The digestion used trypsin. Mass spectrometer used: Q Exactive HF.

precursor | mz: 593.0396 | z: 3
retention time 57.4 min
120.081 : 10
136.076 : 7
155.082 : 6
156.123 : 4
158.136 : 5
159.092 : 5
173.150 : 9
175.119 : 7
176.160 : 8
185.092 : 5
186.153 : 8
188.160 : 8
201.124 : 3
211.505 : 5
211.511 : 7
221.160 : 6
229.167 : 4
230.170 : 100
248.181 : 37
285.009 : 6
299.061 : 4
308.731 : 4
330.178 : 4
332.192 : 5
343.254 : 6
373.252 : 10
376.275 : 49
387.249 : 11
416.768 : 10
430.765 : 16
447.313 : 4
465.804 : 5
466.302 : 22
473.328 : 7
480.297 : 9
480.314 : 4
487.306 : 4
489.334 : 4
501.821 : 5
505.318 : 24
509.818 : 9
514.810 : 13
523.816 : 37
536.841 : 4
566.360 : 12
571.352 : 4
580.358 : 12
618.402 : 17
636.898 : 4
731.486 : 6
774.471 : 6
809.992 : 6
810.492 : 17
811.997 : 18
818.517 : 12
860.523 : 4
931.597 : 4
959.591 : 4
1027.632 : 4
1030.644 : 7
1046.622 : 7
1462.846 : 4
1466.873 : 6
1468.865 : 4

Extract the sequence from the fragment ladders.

Converting the precursor at m/z 593.0396 (3+) to neutral mass gives 1776.097 Da.

y series, reading in from the C-terminus, initial value water plus a proton (19.018):
y1 376.275: +357.257 = K(+229.16)
y2 505.318: +129.043 = E
y3 618.402: +113.084 = L/I
y4 731.486: +113.084 = L/I
y5 818.517: +87.031 = S
MH+ minus the last y ion: 958.59 = a stretch of undetermined residues

Reading the b ions from the N-terminus, with a proton (1.007) as the start:
b? 860.523: +859.516 = a stretch of undetermined residues
b? 959.591: +99.068 = V
b? 1046.622: +87.031 = S

Partial sequence: [gap 859.516]VSLLEK[TMT6plex]. Mass does not tell L from I, so L stands for either.

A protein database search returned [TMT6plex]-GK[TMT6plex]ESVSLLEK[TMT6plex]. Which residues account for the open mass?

- [TMT6plex]-GK[TMT6plex]ES: calculated 859.517, observed 859.516
The peptide's calculated mass is 1776.097 Da.

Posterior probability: 0.99
Ion assignments: 230.170 -> whole tag | 376.275 -> y1 | 523.816 -> b6(2+) | 505.318 -> y2 | 618.402 -> y3 | 430.765 -> b4(2+) | 514.810 -> b6-18(2+) | 580.358 -> b7(2+) | 818.517 -> y5 | 387.249 -> b3(2+) | 480.297 -> b5(2+) | 1046.622 -> b6 | 731.486 -> y4 | 959.591 -> b5 | 571.352 -> b7-18(2+) | 860.523 -> b4 | 931.597 -> a5 | 636.898 -> b8(2+) | 487.306 -> y2-18